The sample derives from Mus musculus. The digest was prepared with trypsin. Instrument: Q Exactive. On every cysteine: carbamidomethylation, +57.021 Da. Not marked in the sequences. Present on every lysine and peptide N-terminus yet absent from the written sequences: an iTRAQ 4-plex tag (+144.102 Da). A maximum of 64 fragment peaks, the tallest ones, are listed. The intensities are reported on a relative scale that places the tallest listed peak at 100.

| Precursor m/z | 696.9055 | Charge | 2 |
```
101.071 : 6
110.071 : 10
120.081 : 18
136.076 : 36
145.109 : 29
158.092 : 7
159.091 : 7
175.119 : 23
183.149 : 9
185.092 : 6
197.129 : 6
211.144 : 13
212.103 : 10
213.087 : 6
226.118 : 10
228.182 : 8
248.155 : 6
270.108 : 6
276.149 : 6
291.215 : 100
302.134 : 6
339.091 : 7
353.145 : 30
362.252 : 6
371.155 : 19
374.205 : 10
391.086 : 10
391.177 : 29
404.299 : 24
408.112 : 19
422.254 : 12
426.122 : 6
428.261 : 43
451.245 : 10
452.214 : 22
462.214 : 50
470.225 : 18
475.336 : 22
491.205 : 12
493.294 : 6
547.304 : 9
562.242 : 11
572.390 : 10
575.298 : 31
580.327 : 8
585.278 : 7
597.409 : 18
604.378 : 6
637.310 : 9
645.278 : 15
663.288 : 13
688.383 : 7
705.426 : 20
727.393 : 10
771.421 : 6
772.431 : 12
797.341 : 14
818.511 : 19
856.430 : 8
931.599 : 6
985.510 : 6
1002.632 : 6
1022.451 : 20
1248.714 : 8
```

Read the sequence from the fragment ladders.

Precursor m/z = 696.9055, charge = 2+, neutral mass = 1391.796 Da.

y series, read from the C-terminus, starting from water plus a proton (19.018):
y1 291.215: +272.197 = K(+144.10)
y2 404.299: +113.084 = L/I
y3 475.336: +71.037 = A
y4 604.378: +129.042 = E
y5 705.426: +101.048 = T
y6 818.511: +113.085 = L/I
y7 931.599: +113.088 = L/I
y8 1002.632: +71.033 = A
From the end of the y ladder to the whole peptide (MH+): 390.17 = a mass that would fit D + M, after taking off the terminal +144.10

b series, reading in from the N-terminus, initial value a proton (1.007):
b1 276.149: +275.142 = M with the terminal +144.10
b2 391.177: +115.028 = D
b3 462.214: +71.037 = A
b4 575.298: +113.084 = L/I
b5 688.383: +113.085 = L/I

The peptide matched here is MDAILTEAIK; its mass is calculated as 1391.794 Da. Note that the steps do not separate L from I.

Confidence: 0.99
Fragment annotation: 291.22 (y1) | 462.21 (b3) | 575.30 (b4) | 145.11 (tag ion) | 391.18 (b2) | 404.30 (y2) | 475.34 (y3) | 705.43 (y5) | 818.51 (y6) | 547.30 (a4) | 688.38 (b5) | 604.38 (y4) | 931.60 (y7) | 248.16 (a1) | 276.15 (b1) | 771.42 (b6-H2O) | 302.13 (TEA internal) | 1002.63 (y8)